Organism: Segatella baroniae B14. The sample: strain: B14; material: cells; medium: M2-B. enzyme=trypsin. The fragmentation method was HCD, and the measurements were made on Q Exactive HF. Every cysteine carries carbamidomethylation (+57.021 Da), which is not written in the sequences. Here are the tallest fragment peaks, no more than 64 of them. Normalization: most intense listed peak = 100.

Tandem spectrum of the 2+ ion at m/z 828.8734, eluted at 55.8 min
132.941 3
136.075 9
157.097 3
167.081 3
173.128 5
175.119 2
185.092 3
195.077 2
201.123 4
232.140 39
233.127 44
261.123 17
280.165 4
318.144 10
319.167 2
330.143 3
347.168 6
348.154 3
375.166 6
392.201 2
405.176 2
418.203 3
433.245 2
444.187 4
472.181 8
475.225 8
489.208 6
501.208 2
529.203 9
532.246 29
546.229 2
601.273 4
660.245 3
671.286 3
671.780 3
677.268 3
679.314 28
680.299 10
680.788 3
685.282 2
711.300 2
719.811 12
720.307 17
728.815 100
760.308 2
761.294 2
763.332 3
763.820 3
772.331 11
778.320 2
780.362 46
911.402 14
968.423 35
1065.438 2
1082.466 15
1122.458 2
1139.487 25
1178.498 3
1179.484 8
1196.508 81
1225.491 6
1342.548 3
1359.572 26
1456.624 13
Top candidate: LSPYGGNGMTFGGADGR
Match probability: 99%
Modified residues: none
Chemical formula: C70H105N21O24S
Bond coverage: 16 of 16
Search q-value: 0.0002
From protein: OmpA-related protein (PBR_2166, D8DWT8)
Protein positions: 158-174
Neutral mass: 1655.732 Da
Stretches of unproven order: none
Peak labels:
132.941 3 ?
136.075 9 Imm-Y
157.097 3 internal SP-CO
167.081 3 internal SP-H2O
173.128 5 a2
175.119 2 y1
185.092 3 internal SP
195.077 2 ?
201.123 4 b2
232.140 39 y2
233.127 44 internal PY-CO
261.123 17 internal PY
280.165 4 b3-H2O
318.144 10 internal PYG
319.167 2 ?
330.143 3 y3-NH3
347.168 6 y3
348.154 3 internal SPY
375.166 6 internal PYGG
392.201 2 ?
405.176 2 internal SPYG
418.203 3 y4
433.245 2 ?
444.187 4 ?
472.181 8 ?
475.225 8 y5
489.208 6 internal PYGGN
501.208 2 ?
529.203 9 ?
532.246 29 y6
546.229 2 internal PYGGNG
601.273 4 ?
660.245 3 ?
671.286 3 y14-H2O++
671.780 3 y14-NH3++
677.268 3 ?
679.314 28 y7
680.299 10 ?
680.788 3 ?
685.282 2 ?
711.300 2 ?
719.811 12 y15-H2O++
720.307 17 y15-NH3++
728.815 100 y15++
760.308 2 ?
761.294 2 ?
763.332 3 y8-NH3
763.820 3 y16-NH3++
772.331 11 y16++
778.320 2 ?
780.362 46 y8
911.402 14 y9
968.423 35 y10
1065.438 2 y11-NH3
1082.466 15 y11
1122.458 2 y12-NH3
1139.487 25 y12
1178.498 3 y13-H2O
1179.484 8 y13-NH3
1196.508 81 y13
1225.491 6 ?
1342.548 3 y14-NH3
1359.572 26 y14
1456.624 13 y15